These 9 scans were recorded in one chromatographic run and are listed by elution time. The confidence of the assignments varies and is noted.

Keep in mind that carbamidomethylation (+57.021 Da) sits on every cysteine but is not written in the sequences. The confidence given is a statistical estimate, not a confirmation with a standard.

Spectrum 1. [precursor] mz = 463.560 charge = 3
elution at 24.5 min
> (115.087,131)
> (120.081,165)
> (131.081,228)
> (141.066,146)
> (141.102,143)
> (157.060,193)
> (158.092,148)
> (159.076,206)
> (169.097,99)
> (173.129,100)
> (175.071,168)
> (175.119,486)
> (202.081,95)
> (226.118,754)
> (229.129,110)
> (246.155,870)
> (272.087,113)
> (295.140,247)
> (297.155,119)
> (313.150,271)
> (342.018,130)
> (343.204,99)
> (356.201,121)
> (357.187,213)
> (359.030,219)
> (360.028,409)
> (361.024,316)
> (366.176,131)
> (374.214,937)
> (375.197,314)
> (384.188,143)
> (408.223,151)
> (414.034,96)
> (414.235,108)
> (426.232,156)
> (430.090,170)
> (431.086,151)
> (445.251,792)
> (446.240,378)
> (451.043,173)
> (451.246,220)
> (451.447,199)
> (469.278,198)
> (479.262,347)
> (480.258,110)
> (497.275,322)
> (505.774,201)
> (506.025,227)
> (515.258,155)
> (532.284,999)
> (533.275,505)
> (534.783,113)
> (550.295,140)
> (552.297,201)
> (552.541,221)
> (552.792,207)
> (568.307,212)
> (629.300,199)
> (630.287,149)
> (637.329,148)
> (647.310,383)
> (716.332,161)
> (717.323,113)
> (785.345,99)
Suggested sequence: APQSLASSN(deam)SAQAR (0.85) / something else (0.15)
PTMs: deamidation on N9
Monoisotopic mass: 1387.6692 Da
Cleavages seen: 11 of 13
Protein: Neuronal migration protein doublecortin (DCX, O43602)
Measured neutral mass: 1387.658 Da
Fragment assignments: 175.119 (y1), 246.155 (y2), 374.214 (y3), 445.251 (y4), 532.284 (y5), 647.310 (y6), 169.097 (b2), 297.155 (b3), 384.188 (b4), 497.275 (b5), 568.307 (b6), 158.092 (y1-NH3), 229.129 (y2-NH3), 356.201 (y3-H2O), 357.187 (y3-NH3), 515.258 (y5-NH3), 629.300 (y6-H2O), 630.287 (y6-NH3), 716.332 (y7-H2O), 366.176 (b4-H2O), 479.262 (b5-H2O), 550.295 (b6-H2O), 637.329 (b7-H2O), 141.102 (a2), 469.278 (a5), 131.081 (int AS-CO), 141.066 (int AS-H2O), 157.060 (int SS-H2O), 159.076 (int AS), 175.071 (int SS), 226.118 (int PQ), 295.140 (int PQS-H2O), 313.150 (int PQS), 426.232 (int PQSL)

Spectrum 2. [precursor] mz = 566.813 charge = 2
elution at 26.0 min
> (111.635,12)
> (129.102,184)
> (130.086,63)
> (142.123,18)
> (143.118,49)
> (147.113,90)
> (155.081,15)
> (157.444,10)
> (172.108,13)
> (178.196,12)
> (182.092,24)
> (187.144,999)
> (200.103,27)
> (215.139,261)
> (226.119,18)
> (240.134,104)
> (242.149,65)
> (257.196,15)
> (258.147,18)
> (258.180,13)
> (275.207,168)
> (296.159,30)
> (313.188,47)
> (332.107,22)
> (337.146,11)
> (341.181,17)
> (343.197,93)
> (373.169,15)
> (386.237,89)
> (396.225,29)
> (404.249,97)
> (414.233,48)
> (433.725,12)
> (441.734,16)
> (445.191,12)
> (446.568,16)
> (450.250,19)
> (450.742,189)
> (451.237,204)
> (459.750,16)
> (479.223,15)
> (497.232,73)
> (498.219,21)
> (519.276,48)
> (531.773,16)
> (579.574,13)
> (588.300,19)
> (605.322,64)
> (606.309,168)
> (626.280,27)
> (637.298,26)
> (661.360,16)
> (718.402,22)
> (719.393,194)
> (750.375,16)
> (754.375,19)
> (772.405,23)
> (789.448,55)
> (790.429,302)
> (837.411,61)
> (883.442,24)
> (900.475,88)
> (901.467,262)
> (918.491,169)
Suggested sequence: TLQALSN(deam)EKK (0.99)
PTMs: deamidation on N7
Monoisotopic mass: 1131.6136 Da
Cleavages seen: 8 of 9
Protein: Neuronal migration protein doublecortin (DCX, O43602)
Measured neutral mass: 1131.611 Da
Fragment assignments: 147.113 (y1), 275.207 (y2), 404.249 (y3), 519.276 (y4), 606.309 (y5), 719.393 (y6), 790.429 (y7), 918.491 (y8), 459.750 (y8++), 215.139 (b2), 343.197 (b3), 414.233 (b4), 129.102 (y1-H2O), 130.086 (y1-NH3), 257.196 (y2-H2O), 258.180 (y2-NH3), 386.237 (y3-H2O), 588.300 (y5-H2O), 900.475 (y8-H2O), 901.467 (y8-NH3), 450.742 (y8-H2O++), 451.237 (y8-NH3++), 396.225 (b4-H2O), 187.144 (a2), 172.108 (int QA-CO), 200.103 (int QA), 240.134 (int EK-H2O), 242.149 (int LQ), 258.147 (int EK), 313.188 (int LQA), 332.107 (int SN(deam)E), 373.169 (int N(deam)EK), 445.191 (int LSN(deam)E)

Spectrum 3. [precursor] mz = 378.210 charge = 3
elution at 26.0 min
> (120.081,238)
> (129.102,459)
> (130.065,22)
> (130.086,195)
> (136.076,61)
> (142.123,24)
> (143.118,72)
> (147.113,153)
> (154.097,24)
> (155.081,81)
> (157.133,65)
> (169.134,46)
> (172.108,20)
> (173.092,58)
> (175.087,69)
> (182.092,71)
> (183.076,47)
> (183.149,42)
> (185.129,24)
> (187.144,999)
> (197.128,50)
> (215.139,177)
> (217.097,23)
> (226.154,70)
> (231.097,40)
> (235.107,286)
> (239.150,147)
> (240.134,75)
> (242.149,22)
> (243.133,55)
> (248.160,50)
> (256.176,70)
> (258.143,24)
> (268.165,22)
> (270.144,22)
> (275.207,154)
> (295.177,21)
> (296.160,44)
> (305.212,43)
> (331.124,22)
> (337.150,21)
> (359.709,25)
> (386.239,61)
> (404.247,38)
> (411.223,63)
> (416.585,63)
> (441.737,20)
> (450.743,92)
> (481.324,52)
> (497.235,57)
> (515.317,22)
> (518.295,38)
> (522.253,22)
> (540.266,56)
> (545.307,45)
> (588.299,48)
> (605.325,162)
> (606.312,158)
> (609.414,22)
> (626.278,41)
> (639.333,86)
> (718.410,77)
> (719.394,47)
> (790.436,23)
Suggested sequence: TLQ(deam)ALSNEKK (0.90) / TLQALSN(deam)EKK (0.05)
These differ only in where the modification sits.
PTMs: deamidation on Q3
Monoisotopic mass: 1131.6136 Da
Cleavages seen: 7 of 9
Protein: Neuronal migration protein doublecortin (DCX, O43602)
Measured neutral mass: 1131.608 Da
Fragment assignments (first sequence): 147.113 (y1), 275.207 (y2), 404.247 (y3), 518.295 (y4), 605.325 (y5), 718.410 (y6), 359.709 (y6++), 215.139 (b2), 129.102 (y1-H2O), 130.086 (y1-NH3), 386.239 (y3-H2O), 588.299 (y5-NH3), 450.743 (y8-H2O++), 197.128 (b2-H2O), 187.144 (a2), 157.133 (int AL-CO), 185.129 (int AL), 240.134 (int EK-H2O), 243.133 (int LQ(deam)), 258.143 (int EK), 331.124 (int SNE)

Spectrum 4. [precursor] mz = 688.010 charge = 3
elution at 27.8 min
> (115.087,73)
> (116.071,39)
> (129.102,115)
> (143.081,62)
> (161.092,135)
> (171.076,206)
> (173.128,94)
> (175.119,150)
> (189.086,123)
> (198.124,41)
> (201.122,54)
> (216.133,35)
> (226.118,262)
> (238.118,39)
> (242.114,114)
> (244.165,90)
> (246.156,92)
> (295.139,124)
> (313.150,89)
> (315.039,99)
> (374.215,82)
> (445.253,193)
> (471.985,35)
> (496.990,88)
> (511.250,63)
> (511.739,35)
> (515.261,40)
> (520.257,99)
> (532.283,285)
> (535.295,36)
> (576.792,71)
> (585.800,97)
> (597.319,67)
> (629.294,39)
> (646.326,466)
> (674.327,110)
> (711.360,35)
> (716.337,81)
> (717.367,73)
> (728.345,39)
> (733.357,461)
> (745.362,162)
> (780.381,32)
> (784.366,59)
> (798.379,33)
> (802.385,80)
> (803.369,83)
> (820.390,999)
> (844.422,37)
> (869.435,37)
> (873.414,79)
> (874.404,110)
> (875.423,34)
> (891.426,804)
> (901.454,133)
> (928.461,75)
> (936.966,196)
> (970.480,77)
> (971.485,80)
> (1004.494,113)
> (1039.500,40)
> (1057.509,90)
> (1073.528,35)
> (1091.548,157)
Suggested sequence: TSANMK(ac)APQSLASSNSAQAR (0.85) / something else (0.15)
PTMs: acetylation on K6
Monoisotopic mass: 2060.9909 Da
Cleavages seen: 11 of 19
Protein: Neuronal migration protein doublecortin (DCX, O43602)
Measured neutral mass: 2061.008 Da
Fragment assignments: 175.119 (y1), 246.156 (y2), 374.215 (y3), 445.253 (y4), 532.283 (y5), 646.326 (y6), 733.357 (y7), 820.390 (y8), 891.426 (y9), 1091.548 (y11), 189.086 (b2), 515.261 (y5-NH3), 629.294 (y6-NH3), 716.337 (y7-NH3), 802.385 (y8-H2O), 803.369 (y8-NH3), 873.414 (y9-H2O), 874.404 (y9-NH3), 1073.528 (y11-H2O), 928.461 (y18-H2O++), 171.076 (b2-H2O), 242.114 (b3-H2O), 728.345 (b7-H2O), 161.092 (a2), 173.128 (int SL-CO), 198.124 (int PQ-CO), 201.122 (int SL), 226.118 (int PQ), 295.139 (int PQS-H2O), 313.150 (int PQS)

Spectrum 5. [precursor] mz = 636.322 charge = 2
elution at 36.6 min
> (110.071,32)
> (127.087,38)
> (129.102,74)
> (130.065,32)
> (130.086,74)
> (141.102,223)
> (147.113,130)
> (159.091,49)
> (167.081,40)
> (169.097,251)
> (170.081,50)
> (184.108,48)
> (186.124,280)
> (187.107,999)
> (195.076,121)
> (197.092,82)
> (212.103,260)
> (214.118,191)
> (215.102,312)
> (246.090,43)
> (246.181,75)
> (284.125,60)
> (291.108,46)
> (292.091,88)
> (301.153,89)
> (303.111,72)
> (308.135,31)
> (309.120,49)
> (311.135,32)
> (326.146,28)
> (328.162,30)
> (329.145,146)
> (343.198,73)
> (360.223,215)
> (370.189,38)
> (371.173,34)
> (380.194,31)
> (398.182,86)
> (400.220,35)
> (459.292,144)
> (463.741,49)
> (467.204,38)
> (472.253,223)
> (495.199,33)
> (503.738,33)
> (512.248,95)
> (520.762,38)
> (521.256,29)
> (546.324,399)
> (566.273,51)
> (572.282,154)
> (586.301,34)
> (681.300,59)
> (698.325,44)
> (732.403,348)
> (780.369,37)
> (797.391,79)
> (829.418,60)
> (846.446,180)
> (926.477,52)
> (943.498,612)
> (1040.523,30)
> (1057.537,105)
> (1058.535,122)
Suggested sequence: N(deam)VNPNWSVNVK (0.55) / NVN(deam)PNWSVNVK (0.40)
These differ only in where the modification sits.
Measured neutral mass: 1270.629 Da
Fragment assignments (first sequence): 147.113 (y1), 246.181 (y2), 360.223 (y3), 459.292 (y4), 546.324 (y5), 732.403 (y6), 846.446 (y7), 943.498 (y8), 472.253 (y8++), 1057.537 (y9), 215.102 (b2), 329.145 (b3), 129.102 (y1-H2O), 130.086 (y1-NH3), 343.198 (y3-NH3), 829.418 (y7-NH3), 926.477 (y8-NH3), 463.741 (y8-NH3++), 1040.523 (y9-NH3), 520.762 (y9-NH3++), 197.092 (b2-H2O), 311.135 (b3-H2O), 187.107 (a2), 301.153 (a3), 184.108 (int NP-CO), 186.124 (int VN-CO), 212.103 (int NP), 214.118 (int VN), 326.146 (int NPN), 398.182 (int PNW), 400.220 (int SVNV), 698.325 (int PNWSVN), 159.091 (immonium W), 1058.535 (y9 isotope)

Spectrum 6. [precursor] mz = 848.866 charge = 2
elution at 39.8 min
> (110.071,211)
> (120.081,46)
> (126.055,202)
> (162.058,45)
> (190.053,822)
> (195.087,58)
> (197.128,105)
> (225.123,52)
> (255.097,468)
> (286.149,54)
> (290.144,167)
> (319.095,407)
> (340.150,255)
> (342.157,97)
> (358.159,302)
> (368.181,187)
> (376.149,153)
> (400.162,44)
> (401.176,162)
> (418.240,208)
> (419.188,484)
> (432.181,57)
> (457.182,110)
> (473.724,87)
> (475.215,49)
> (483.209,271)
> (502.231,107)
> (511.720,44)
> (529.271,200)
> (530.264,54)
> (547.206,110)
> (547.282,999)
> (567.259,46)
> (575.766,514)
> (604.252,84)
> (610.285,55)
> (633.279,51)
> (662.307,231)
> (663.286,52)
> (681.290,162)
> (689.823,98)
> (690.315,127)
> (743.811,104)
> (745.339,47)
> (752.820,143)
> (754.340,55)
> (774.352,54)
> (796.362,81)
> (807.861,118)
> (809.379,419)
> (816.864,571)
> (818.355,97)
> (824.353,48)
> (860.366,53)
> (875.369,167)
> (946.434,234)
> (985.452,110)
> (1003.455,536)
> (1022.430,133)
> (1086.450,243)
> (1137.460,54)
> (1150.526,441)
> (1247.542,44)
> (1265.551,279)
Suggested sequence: (ac)-M(ox)ELDFGHFDERDK (0.99)
PTMs: acetylation on the N-terminus and oxidation on M1
Monoisotopic mass: 1695.7199 Da
Cleavages seen: 10 of 12
Protein: Neuronal migration protein doublecortin (DCX, O43602)
Measured neutral mass: 1695.717 Da
Fragment assignments: 418.240 (y3), 547.282 (y4), 662.307 (y5), 809.379 (y6), 946.434 (y7), 473.724 (y7++), 1003.455 (y8), 502.231 (y8++), 1150.526 (y9), 575.766 (y9++), 1265.551 (y10), 633.279 (y10++), 689.823 (y11++), 754.340 (y12++), 190.053 (b1), 319.095 (b2), 432.181 (b3), 547.206 (b4), 529.271 (y4-H2O), 985.452 (y8-H2O), 567.259 (y9-NH3++), 1247.542 (y10-H2O), 745.339 (y12-H2O++), 255.097 (b2-CH4SO), 368.181 (b3-CH4SO), 483.209 (b4-CH4SO), 824.353 (b7-CH4SO), 1086.450 (b9-CH4SO), 162.058 (a1), 816.864 (precursor-CH4SO++), 195.087 (int GH), 286.149 (int ER), 340.150 (int ELD-H2O), 342.157 (int FGH), 358.159 (int ELD), 400.162 (int HFD), 401.176 (int DER), 457.182 (int DFGH), 110.071 (immonium H), 120.081 (immonium F)

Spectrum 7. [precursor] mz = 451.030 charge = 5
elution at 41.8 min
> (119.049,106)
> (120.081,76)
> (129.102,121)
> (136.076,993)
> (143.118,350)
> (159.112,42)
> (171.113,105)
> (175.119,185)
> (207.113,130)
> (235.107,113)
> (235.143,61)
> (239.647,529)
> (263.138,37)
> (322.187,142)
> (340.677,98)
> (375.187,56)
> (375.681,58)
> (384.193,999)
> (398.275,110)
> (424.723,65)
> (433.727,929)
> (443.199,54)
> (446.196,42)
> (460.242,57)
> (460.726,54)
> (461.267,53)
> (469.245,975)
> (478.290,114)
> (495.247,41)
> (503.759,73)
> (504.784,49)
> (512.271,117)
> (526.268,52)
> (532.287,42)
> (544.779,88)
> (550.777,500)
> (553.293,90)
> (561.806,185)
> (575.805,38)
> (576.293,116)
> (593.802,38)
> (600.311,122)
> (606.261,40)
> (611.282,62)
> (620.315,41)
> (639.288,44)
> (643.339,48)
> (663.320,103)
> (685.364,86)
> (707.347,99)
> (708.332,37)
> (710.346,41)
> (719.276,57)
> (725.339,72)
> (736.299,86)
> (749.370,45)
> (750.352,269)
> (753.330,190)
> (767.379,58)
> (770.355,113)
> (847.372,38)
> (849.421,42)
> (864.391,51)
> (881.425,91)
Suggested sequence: NGDRYFKGIVYAVSSDRFR with an M+1 precursor (0.90)
PTMs: none
Monoisotopic mass: 2249.1341 Da
Cleavages seen: 13 of 18
Protein: Neuronal migration protein doublecortin (DCX, O43602)
Measured neutral mass: 2250.114 Da (M+1 peak)
Fragment assignments: 175.119 (y1), 322.187 (y2), 478.290 (y3), 239.647 (y3++), 340.677 (y5++), 767.379 (y6), 384.193 (y6++), 433.727 (y7++), 469.245 (y8++), 550.777 (y9++), 600.311 (y10++), 685.364 (y12++), 443.199 (b4), 606.261 (b5), 753.330 (b6), 881.425 (b7), 526.268 (b9++), 575.805 (b10++), 576.293 (y4-NH3), 663.320 (y5-NH3), 749.370 (y6-H2O), 750.352 (y6-NH3), 375.187 (y6-H2O++), 375.681 (y6-NH3++), 849.421 (y7-NH3), 424.723 (y7-H2O++), 460.242 (y8-H2O++), 736.299 (b6-NH3), 864.391 (b7-NH3), 460.726 (b8-H2O++), 725.339 (a6), 143.118 (int GI-CO), 171.113 (int GI), 207.113 (int YA-CO), 235.107 (int YA), 235.143 (int VY-CO), 263.138 (int VY), 398.275 (int KGIV), 446.196 (int SSDR), 120.081 (immonium F), 136.076 (immonium Y)

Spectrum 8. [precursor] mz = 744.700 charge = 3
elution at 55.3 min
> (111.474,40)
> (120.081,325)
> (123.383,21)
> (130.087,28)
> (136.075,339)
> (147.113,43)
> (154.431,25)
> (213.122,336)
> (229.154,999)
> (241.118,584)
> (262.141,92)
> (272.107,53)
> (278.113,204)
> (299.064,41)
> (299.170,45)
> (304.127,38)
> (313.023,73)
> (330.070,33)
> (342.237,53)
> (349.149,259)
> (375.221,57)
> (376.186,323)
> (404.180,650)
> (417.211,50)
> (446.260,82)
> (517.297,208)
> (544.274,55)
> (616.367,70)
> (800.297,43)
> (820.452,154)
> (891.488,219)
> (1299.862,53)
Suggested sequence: YNALVMSAFNNDAGFVAALDK with an M+1 precursor (0.90)
PTMs: none
Monoisotopic mass: 2230.0729 Da
Cleavages seen: 10 of 20
Protein: Cullin-1 (CUL1, Q13616)
Measured neutral mass: 2231.078 Da (M+1 peak)
Fragment assignments: 147.113 (y1), 262.141 (y2), 375.221 (y3), 446.260 (y4), 517.297 (y5), 616.367 (y6), 820.452 (y8), 891.488 (y9), 278.113 (b2), 349.149 (b3), 130.087 (y1-NH3), 544.274 (b5-NH3), 299.170 (int NAL), 120.081 (immonium F), 136.075 (immonium Y)

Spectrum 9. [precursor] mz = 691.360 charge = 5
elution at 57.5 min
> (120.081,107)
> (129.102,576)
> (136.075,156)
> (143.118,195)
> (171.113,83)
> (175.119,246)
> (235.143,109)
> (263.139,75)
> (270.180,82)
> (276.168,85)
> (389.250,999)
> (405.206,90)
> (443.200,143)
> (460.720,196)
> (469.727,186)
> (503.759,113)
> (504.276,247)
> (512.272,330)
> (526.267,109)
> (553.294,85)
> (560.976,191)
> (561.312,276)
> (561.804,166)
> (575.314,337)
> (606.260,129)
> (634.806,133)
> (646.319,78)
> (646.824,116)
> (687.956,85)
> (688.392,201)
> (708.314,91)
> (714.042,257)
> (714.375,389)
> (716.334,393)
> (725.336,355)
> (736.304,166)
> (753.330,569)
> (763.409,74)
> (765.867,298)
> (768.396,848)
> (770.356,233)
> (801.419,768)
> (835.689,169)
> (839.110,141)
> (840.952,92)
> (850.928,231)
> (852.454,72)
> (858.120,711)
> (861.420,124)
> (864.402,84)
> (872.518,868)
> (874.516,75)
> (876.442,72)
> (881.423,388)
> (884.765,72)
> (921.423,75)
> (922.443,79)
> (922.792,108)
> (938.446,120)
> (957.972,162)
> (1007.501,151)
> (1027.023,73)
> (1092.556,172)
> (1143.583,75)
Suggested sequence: NGDRYFKGIVYAVSSDRFRSFDALLADLTR (0.99)
PTMs: none
Monoisotopic mass: 3451.7637 Da
Cleavages seen: 17 of 29
Protein: Neuronal migration protein doublecortin (DCX, O43602)
Measured neutral mass: 3451.764 Da
Fragment assignments: 175.119 (y1), 276.168 (y2), 389.250 (y3), 504.276 (y4), 575.314 (y5), 688.392 (y6), 872.518 (y8), 560.976 (y14+++), 714.042 (y19+++), 768.396 (y20+++), 801.419 (y21+++), 839.110 (y22+++), 858.120 (y23+++), 443.200 (b4), 606.260 (b5), 753.330 (b6), 881.423 (b7), 938.446 (b8), 469.727 (b8++), 526.267 (b9++), 884.765 (b23+++), 1143.583 (y20-NH3++), 736.304 (b6-NH3), 864.402 (b7-NH3), 921.423 (b8-NH3), 460.720 (b8-H2O++), 725.336 (a6), 687.956 (precursor-NH3^5), 143.118 (int GI-CO), 171.113 (int GI), 235.143 (int VY-CO), 263.139 (int VY), 270.180 (int GIV), 120.081 (immonium F), 136.075 (immonium Y), 561.312 (y14+++ isotope), 714.375 (y19+++ isotope)

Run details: Sample: Homo sapiens. The protein sample was treated with trypsin for digestion. For these spectra the fragmentation method was HCD.